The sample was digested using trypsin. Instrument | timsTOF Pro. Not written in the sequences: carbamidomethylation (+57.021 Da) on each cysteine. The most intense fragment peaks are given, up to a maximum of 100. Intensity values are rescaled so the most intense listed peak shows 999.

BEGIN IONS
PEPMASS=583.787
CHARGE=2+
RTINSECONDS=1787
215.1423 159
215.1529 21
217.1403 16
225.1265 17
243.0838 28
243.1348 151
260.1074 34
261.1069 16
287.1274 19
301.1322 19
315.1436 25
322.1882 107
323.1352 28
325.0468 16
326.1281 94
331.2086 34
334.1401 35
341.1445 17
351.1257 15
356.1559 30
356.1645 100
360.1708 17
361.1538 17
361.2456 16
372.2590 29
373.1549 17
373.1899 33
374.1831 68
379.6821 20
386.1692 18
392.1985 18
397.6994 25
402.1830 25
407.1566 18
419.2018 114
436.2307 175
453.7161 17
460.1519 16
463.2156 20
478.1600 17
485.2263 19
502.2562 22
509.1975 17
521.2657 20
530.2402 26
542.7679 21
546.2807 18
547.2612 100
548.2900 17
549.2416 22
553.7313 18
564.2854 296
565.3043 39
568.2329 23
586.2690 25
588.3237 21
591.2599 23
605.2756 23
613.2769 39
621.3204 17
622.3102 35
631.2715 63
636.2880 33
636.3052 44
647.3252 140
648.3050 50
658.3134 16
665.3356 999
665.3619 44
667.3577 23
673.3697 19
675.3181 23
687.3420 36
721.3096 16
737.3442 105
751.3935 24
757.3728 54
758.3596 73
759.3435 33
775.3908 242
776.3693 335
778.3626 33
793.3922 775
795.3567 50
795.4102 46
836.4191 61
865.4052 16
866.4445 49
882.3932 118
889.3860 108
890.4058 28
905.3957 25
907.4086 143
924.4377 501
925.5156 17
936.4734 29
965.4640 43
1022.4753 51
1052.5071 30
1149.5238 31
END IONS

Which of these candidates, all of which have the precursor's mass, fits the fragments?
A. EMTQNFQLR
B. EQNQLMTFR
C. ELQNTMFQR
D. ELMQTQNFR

Candidate D.

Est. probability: 0.99
Explained peaks:
215.1423 → a2
225.1265 → b2-H2O
243.1348 → b2
260.1074 → int MQ
322.1882 → y2
356.1645 → b3-H2O
361.1538 → int MQT
373.1899 → int LMQ
419.2018 → y3-NH3
436.2307 → y3
453.7161 → y7-H2O^2
546.2807 → y4-H2O
547.2612 → y4-NH3
564.2854 → y4
647.3252 → y5-H2O
648.3050 → y5-NH3
665.3356 → y5
775.3908 → y6-H2O
776.3693 → y6-NH3
793.3922 → y6
907.4086 → y7-NH3
924.4377 → y7